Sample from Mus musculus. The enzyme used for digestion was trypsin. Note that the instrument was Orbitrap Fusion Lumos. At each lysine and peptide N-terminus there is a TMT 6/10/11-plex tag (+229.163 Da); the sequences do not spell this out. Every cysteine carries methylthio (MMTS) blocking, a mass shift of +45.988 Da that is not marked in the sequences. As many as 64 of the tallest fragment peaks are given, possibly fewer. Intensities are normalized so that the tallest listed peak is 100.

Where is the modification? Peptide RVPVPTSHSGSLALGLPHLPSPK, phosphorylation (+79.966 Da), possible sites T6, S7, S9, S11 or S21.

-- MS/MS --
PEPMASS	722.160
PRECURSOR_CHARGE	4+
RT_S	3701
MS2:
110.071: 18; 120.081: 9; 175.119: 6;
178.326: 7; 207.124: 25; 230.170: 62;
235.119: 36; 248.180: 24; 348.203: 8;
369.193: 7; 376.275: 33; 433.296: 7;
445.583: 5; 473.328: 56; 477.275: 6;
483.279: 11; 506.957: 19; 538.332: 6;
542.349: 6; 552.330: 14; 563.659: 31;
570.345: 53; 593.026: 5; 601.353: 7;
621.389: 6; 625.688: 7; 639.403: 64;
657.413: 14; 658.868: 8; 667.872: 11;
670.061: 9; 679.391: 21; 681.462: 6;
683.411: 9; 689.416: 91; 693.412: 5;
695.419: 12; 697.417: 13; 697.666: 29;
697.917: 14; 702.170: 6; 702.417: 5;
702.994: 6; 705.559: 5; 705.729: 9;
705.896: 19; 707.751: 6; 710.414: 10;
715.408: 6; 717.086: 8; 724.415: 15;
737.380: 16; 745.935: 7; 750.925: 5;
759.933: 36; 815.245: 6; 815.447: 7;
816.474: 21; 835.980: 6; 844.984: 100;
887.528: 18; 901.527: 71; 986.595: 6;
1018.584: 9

The modification must be on S21, not on S11, to fit b13^2 at 759.933, b15^2 at 844.984 and b16^2 at 901.527. Looking at b13^2 at 759.933, b15^2 at 844.984 and b16^2 at 901.527, the match is with S21, not with S9. Looking at b13^2 at 759.933, b15^2 at 844.984 and b16^2 at 901.527, the match is with S21, not with S7. Localized to S21: RVPVPTSHSGSLALGLPHLPS(ph)PK.

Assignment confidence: high, 99%
Identified fragments: 844.984: b15^2; 901.527: b16^2; 639.403: y4-H3PO4; 230.170: whole tag; 473.328: y2; 235.119: int. PH; 759.933: b13^2; 376.275: y1; 563.659: b15^3; 697.666: prec-H3PO4^4; 207.124: int. PH-CO; 816.474: b14^2; 679.391: b18^3; 506.957: b13^3; 110.071: imm(H); 737.380: y4; 724.415: b12^2; 552.330: b8^2; 697.917: prec-H3PO4^4 iso1; 667.872: b11^2; 483.279: b12^3; 1018.584: b18^2; 658.868: b11-H2O^2; 717.086: b19^3; 348.203: int. LPH; 601.353: b16^3; 369.193: y4^2; 986.595: y7-H3PO4; 835.980: b15-H2O^2; 715.408: b12-H2O^2; 542.349: y3-H3PO4; 681.462: b4; 445.583: b11^3; 750.925: b13-H2O^2